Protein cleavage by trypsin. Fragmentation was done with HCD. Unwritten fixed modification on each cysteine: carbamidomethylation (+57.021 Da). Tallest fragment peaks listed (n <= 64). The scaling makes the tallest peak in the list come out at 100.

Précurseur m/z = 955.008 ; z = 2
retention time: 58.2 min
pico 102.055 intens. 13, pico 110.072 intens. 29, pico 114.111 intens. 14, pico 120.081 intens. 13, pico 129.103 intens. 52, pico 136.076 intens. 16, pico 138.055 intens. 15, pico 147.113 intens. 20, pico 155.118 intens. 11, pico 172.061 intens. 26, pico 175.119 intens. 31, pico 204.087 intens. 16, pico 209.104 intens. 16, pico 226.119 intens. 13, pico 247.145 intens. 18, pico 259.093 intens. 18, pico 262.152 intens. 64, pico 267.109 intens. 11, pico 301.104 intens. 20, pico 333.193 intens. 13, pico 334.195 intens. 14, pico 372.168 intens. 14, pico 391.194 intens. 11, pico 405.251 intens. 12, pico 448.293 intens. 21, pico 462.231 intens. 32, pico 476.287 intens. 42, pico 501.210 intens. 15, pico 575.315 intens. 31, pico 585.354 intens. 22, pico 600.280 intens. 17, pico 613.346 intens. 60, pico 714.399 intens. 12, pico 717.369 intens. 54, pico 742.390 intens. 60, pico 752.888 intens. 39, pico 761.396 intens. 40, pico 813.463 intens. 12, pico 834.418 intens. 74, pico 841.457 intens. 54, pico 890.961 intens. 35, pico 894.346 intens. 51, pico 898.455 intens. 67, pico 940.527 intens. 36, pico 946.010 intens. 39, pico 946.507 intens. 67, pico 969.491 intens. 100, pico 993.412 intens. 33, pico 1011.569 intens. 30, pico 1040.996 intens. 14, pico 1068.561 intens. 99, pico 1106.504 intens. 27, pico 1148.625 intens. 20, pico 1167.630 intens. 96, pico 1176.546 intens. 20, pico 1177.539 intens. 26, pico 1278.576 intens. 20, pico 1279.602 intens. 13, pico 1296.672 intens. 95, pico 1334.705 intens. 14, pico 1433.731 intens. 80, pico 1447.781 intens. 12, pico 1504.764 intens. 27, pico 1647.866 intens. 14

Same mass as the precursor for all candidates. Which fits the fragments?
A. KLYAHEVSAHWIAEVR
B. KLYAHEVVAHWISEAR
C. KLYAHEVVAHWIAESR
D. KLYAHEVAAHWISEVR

Pick C, KLYAHEVVAHWIAESR.

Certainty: 99%
Labelled peaks:
102.055 immonium E
110.072 immonium H
136.076 immonium Y
175.119 y1
209.104 internal-AH
262.152 y2
267.109 internal-HE
372.168 internal-YAH
391.194 y3
405.251 b3
448.293 a4
462.231 y4
476.287 b4
501.210 internal-YAHE
575.315 y5
585.354 a5
613.346 b5
714.399 a6
717.369 y12^2
742.390 b6
752.888 y13^2
761.396 y6
813.463 a7
834.418 y14^2
841.457 b7
890.961 y15^2
898.455 y7
940.527 b8
946.010 precursor-H2O^2
946.507 precursor-H2O^2+i
969.491 y8
1011.569 b9
1068.561 y9
1148.625 b10
1167.630 y10
1296.672 y11
1334.705 b11
1433.731 y12
1447.781 b12
1504.764 y13
1647.866 b14